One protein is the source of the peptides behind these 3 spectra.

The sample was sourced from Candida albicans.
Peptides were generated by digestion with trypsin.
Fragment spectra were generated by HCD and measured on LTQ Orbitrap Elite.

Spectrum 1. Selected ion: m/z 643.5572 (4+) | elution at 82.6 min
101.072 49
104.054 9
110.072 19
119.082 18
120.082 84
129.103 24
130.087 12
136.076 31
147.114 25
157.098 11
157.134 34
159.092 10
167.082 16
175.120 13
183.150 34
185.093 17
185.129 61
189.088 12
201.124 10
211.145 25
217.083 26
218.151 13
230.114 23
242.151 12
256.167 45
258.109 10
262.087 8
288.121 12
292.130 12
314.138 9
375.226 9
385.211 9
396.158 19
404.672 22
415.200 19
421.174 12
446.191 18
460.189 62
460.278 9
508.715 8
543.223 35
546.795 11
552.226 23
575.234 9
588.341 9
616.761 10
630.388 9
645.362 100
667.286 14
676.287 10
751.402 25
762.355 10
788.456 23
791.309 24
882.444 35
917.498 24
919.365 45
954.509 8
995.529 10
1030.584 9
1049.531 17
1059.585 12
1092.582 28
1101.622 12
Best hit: HGHNETDQPSFTQPLMYQEIAK
Match probability: 99%
Other possibilities: none in contention
Interpreted peaks:
  101.072 Imm-Q
  104.054 Imm-M
  110.072 Imm-H
  120.082 Imm-F
  129.103 y_1-H2O
  130.087 y_1-NH3
  136.076 Imm-Y
  147.114 y_1
  157.098 internal-PS-CO
  157.134 internal-IA-CO
  167.082 internal-PS-H2O
  183.150 internal-PL-CO
  185.093 internal-PS
  185.129 internal-IA
  189.088 internal-TD-CO
  201.124 y_2-NH3
  211.145 internal-PL
  217.083 internal-TD
  218.151 y_2
  230.114 internal-TQ
  258.109 internal-QE
  288.121 b_5²⁺
  292.130 internal-YQ
  314.138 b_3-H2O
  396.158 b_7²⁺
  421.174 internal-YQE
  446.191 b_4
  460.189 b_8²⁺
  460.278 y_4
  508.715 b_9²⁺
  543.223 b_10-H2O²⁺
  546.795 y_9²⁺
  552.226 b_10²⁺
  575.234 b_5
  588.341 y_5
  616.761 b_11-H2O²⁺
  667.286 b_12-H2O²⁺
  676.287 b_6
  751.402 y_6
  762.355 internal-PLMYQE
  791.309 b_7
  882.444 y_7
  919.365 b_8
  995.529 y_8
  1092.582 y_9

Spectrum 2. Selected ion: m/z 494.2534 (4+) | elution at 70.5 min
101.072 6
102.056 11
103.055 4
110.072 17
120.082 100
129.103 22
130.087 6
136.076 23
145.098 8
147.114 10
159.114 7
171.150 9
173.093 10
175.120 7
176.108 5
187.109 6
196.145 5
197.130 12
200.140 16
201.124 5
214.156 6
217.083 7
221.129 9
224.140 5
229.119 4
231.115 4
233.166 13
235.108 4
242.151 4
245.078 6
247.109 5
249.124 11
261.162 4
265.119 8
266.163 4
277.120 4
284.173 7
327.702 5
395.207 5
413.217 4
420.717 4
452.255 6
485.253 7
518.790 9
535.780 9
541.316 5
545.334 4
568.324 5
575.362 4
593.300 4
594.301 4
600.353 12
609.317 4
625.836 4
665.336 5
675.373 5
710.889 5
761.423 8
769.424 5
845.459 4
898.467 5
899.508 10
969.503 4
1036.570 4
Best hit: QLIDEGTFTAEDIKEHK
Match probability: 99%
Other possibilities: none in contention
Interpreted peaks:
  101.072 a_1
  102.056 Imm-E
  110.072 Imm-H
  120.082 Imm-F
  129.103 y_1-H2O
  130.087 y_1-NH3
  145.098 internal-TA-CO
  147.114 y_1
  173.093 internal-TA
  201.124 internal-ID-CO
  214.156 a_2
  217.083 internal-DE-CO
  221.129 internal-TF-CO
  224.140 b_2-H2O
  229.119 internal-ID
  231.115 internal-TF-H2O
  242.151 b_2
  245.078 internal-DE
  249.124 internal-TF
  266.163 y_2-H2O
  284.173 y_2
  327.702 y_5²⁺
  395.207 y_3-H2O
  413.217 y_3
  452.255 b_4-H2O
  485.253 y_8²⁺
  535.780 y_9²⁺
  541.316 y_4
  609.317 y_10²⁺
  769.424 y_6
  898.467 y_7
  969.503 y_8

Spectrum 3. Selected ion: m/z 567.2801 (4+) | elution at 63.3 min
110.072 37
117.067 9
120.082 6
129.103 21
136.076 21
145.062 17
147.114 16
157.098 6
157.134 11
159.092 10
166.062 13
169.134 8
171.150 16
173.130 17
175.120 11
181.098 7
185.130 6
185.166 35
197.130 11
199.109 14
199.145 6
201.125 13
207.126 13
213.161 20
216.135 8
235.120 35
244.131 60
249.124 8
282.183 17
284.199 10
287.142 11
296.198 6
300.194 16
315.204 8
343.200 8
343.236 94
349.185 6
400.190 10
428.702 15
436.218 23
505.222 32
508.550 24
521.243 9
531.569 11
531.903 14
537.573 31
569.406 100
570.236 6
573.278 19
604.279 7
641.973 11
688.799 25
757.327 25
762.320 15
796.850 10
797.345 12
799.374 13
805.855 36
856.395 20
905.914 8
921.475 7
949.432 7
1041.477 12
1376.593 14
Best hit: SGVVLSLPHGYDGQGPEHSSSR
Match probability: 99%
Other possibilities: none in contention
Interpreted peaks:
  110.072 Imm-H
  117.067 a_2
  129.103 internal-GV-CO
  136.076 Imm-Y
  145.062 b_2
  157.098 internal-GV
  171.150 internal-VV-CO
  173.130 internal-LS-CO
  175.120 y_1
  185.166 internal-VL-CO
  199.145 internal-VV
  201.125 internal-LS
  207.126 internal-PH-CO
  213.161 internal-VL
  216.135 a_3
  235.120 internal-PH
  244.131 b_3
  282.183 internal-VLS-H2O
  287.142 y_5²⁺
  300.194 internal-VLS
  315.204 a_4
  343.200 b_4
  349.185 y_3
  400.190 y_7²⁺
  428.702 y_8²⁺
  436.218 y_4
  505.222 y_14³⁺
  521.243 y_10²⁺
  537.573 y_15³⁺
  570.236 internal-PHGYD
  573.278 y_5
  604.279 y_17³⁺
  641.973 y_18³⁺
  688.799 y_13²⁺
  757.327 y_14²⁺
  796.850 y_15-H2O²⁺
  797.345 y_15-NH3²⁺
  799.374 y_7
  805.855 y_15²⁺
  856.395 y_8
  905.914 y_17²⁺
  1041.477 y_10
  1376.593 y_13

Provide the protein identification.
2-oxoglutarate dehydrogenase, mitochondrial (KGD1, A0A1D8PJ26).

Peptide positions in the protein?
HGHNETDQPSFTQPLMYQEIAK (493-514), QLIDEGTFTAEDIKEHK (525-541), SGVVLSLPHGYDGQGPEHSSSR (754-775).

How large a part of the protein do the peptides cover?
They cover 61 of 996 residues (6%).